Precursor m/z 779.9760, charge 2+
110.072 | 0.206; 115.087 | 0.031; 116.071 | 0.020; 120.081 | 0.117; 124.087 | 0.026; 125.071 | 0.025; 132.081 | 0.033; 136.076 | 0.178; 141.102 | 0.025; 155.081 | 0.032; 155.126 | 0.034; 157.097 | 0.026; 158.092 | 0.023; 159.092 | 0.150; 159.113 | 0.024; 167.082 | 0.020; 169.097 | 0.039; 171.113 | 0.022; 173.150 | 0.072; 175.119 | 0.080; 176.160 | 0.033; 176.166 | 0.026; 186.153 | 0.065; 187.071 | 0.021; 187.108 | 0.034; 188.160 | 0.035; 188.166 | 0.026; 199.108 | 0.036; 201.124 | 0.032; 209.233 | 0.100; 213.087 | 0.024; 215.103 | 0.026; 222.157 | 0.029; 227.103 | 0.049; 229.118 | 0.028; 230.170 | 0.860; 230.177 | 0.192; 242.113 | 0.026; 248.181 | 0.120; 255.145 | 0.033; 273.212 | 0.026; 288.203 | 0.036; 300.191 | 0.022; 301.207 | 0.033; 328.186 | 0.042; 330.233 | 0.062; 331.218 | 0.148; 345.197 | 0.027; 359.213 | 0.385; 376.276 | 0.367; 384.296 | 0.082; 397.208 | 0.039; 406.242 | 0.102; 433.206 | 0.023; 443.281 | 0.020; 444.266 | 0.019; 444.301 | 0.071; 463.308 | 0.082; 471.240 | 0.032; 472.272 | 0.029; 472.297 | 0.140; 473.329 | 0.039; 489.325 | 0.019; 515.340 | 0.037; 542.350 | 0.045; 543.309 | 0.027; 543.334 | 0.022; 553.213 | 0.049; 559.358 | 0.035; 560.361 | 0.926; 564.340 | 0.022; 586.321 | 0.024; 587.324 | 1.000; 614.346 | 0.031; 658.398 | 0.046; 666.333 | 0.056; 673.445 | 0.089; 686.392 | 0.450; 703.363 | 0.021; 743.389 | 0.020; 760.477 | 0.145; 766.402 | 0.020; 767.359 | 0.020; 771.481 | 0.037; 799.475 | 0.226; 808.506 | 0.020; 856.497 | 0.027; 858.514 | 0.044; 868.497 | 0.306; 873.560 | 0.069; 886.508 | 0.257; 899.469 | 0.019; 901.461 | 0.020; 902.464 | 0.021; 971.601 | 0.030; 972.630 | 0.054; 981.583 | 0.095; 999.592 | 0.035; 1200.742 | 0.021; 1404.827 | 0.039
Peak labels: y1 +K[+229.1629] = 376.276, y2 +S = 463.308, y3 +P = 560.361, y4 +I = 673.445, y5 +S = 760.477, y6 +I = 873.560, y7 +V = 972.630, y9 +ID = 1200.742, b1 +[+229.1629]-E = 359.213, b2 +I = 472.297, b3 +D = 587.324, b4 +V = 686.392, b5 +I = 799.475, b6 +S = 886.508, b7 +I = 999.592, y3-H2O = 542.350, y3-NH3 = 543.334, b6-H2O = 868.497, b7-H2O = 981.583, a1 = 331.218, a2 = 444.301, a4 = 658.398, a5 = 771.481, a6 = 858.514, a7 = 971.601, internal DV-CO = 187.108, internal IS = 201.124, internal DV = 215.103, internal ID = 229.118, internal VIS = 300.191, internal IDV = 328.186, whole tag = 230.170
Candidate peptides:
1) [+229.1629]-EIDVISIPSK[+229.1629] (secure)
Modified residues: a TMT 6/10/11-plex tag on the N-terminus and a TMT 6/10/11-plex tag on K10; Formula: C65[13C]8H125N13[15N]2O21; Calculated monoisotopic mass: 1557.9384 Da; Error: -0.6 ppm; Intensity explained: 66%; Bonds covered: 9 of 9; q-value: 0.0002; Protein: Kinesin-like protein KIF2C (KIF2C, Q99661); Protein positions: 277-286; Precursor neutral mass: 1557.937 Da; Residues the ladder does not order: none

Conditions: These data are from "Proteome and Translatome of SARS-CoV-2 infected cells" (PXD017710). Sample from Homo sapiens. The sample: run type: fraction series; material: cells; fraction: 4. The sample was digested using trypsin. Data were collected with HCD fragmentation on Q Exactive HF.